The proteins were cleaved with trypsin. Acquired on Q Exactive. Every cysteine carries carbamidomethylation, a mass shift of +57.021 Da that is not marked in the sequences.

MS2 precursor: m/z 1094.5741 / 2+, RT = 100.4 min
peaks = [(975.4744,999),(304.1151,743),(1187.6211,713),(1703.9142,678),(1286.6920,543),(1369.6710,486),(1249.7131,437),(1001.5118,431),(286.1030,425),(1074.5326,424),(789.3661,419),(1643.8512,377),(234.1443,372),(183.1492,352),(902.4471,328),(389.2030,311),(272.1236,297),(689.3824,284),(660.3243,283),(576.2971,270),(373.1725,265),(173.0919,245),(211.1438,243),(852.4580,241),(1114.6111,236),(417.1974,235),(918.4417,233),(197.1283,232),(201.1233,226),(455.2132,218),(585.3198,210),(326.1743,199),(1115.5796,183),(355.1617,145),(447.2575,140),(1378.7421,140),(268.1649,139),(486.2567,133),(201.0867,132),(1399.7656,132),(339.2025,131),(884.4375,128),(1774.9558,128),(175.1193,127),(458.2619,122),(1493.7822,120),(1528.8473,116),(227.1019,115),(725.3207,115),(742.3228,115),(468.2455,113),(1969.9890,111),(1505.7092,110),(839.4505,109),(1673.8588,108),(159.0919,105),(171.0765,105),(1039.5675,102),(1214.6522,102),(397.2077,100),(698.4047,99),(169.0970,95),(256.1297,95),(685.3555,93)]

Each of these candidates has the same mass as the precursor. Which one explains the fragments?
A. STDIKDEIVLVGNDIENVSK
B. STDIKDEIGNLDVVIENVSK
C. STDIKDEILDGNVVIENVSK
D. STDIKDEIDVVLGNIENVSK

Final answer: A, STDIKDEIVLVGNDIENVSK.

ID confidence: confident
Peaks accounted for:
* 975.4744 = y9
* 304.1151 = b3
* 1187.6211 = y11
* 1286.6920 = y12
* 1001.5118 = b9
* 286.1030 = b3-H2O
* 1074.5326 = y10
* 789.3661 = b7
* 1643.8512 = y15
* 234.1443 = y2
* 902.4471 = b8
* 389.2030 = a4
* 689.3824 = y6
* 660.3243 = b6
* 576.2971 = y5
* 373.1725 = int. KDE
* 1114.6111 = b10
* 417.1974 = b4
* 918.4417 = y8
* 585.3198 = y11-H2O^2
* 355.1617 = int. KDE-H2O
* 447.2575 = y4
* 1399.7656 = y13
* 884.4375 = b8-H2O
* 458.2619 = int. TDIK
* 1528.8473 = y14
* 171.0765 = b2-H2O
Probable co-eluting peptide: LTAEAPLDEPITVVTYEVTK, charge 2, m/z 1095.08; its peaks: b5 486.2567, y7 839.4505, y9 1039.5675, y12 1378.7421, y13 1493.7822, y15 1703.9142, y16 1774.9558